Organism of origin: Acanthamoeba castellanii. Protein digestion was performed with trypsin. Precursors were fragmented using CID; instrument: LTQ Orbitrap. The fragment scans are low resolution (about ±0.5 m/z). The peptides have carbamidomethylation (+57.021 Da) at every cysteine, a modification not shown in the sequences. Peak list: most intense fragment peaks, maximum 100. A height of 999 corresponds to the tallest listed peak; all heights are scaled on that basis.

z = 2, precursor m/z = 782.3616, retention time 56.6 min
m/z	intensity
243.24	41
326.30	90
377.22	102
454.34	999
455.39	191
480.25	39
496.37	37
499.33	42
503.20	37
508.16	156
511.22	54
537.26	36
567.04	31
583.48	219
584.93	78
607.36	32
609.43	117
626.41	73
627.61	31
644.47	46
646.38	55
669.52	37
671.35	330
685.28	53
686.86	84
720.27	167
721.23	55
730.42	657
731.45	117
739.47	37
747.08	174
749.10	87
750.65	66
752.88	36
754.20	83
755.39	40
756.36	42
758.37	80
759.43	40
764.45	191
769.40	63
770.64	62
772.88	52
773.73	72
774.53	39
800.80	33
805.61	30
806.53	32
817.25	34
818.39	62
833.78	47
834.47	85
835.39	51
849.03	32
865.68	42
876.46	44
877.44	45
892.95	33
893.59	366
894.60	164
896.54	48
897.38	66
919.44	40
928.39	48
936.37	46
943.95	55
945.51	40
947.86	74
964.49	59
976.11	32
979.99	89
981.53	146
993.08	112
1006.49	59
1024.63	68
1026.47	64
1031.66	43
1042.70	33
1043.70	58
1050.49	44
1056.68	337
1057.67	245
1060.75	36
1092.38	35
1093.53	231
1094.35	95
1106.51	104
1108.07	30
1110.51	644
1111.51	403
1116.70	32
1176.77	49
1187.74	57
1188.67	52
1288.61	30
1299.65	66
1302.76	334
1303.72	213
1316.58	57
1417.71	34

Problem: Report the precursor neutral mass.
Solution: 1562.709 Da, from (m/z − 1.00728) × 2.

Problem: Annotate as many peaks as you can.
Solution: 454.34 -> y4, 583.48 -> y5 +E, 730.42 -> y6 +F, 893.59 -> y7 +Y, 1056.68 -> y8 +Y, 1187.74 -> y9 +M, 1302.76 -> y10 +D, 377.22 -> b3 +NFD, 508.16 -> b4 +M, 671.35 -> b5 +Y, 834.47 -> b6 +Y, 981.53 -> b7 +F, 1110.51 -> b8 +E, 1417.71 -> b11 +PPL, 243.24 -> y2-NH3, 964.49 -> b7-NH3, 1093.53 -> b8-NH3, 480.25 -> a4, 455.39 -> y4 M+1, 731.45 -> y6 M+1, 835.39 -> b6 M+1, 894.60 -> y7 M+1, 1057.67 -> y8 M+1, 1094.35 -> b8-NH3 M+1, 1111.51 -> b8 M+1, 1188.67 -> y9 M+1, 1303.72 -> y10 M+1

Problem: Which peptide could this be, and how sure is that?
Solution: NFDMYYFEPPLK
Confidence: 0.99
Close rivals: none found

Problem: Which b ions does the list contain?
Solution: b3, b4, b5, b6, b7, b8 and b11.

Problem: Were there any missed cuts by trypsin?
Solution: Missed cleavages: none.